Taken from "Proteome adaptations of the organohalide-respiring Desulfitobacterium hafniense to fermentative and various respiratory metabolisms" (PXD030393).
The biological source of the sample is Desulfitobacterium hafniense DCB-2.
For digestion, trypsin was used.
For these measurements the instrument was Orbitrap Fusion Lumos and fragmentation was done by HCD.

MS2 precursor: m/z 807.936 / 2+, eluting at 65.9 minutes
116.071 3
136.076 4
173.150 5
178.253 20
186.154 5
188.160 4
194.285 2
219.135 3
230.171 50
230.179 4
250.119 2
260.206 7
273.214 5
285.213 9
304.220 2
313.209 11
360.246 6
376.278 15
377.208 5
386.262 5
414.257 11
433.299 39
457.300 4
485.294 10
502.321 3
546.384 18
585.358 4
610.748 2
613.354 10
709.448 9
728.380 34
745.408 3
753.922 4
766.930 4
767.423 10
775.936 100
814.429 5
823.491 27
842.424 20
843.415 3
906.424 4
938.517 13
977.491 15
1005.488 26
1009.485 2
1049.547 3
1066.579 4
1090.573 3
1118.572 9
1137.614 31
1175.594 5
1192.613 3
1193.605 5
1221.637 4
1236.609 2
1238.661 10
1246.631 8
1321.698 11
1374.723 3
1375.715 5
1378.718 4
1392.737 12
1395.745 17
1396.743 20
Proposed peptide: [+229.1629]-M[+15.9949]TAQDNYIGK[+229.1629] [99%]
Modifications: a TMT 6/10/11-plex tag on the N-terminus, oxidation on M1 and a TMT 6/10/11-plex tag on K10
Formula: C64[13C]8H117N15[15N]2O22S
Calculated mass: 1613.8489 Da
Matched intensity: 65%
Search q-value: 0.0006
Fragment assignments: immonium Y = 136.076; tag ion = 230.171; y(1) = 376.278; b(1) = 377.208; b(2)-CH4SO = 414.257; y(2) = 433.299; b(3)-CH4SO = 485.294; y(3) = 546.384; b(4)-CH4SO = 613.354; y(4) = 709.448; b(5)-CH4SO = 728.380; p-CH4SO²⁺ = 775.936; y(5) = 823.491; b(6)-CH4SO = 842.424; b(6) = 906.424; y(6) = 938.517; b(7)-CH4SO = 1005.488; y(7)-NH3 = 1049.547; y(7) = 1066.579; b(8)-CH4SO = 1118.572; y(8) = 1137.614; b(9)-CH4SO = 1175.594; y(9)-NH3 = 1221.637; y(9) = 1238.661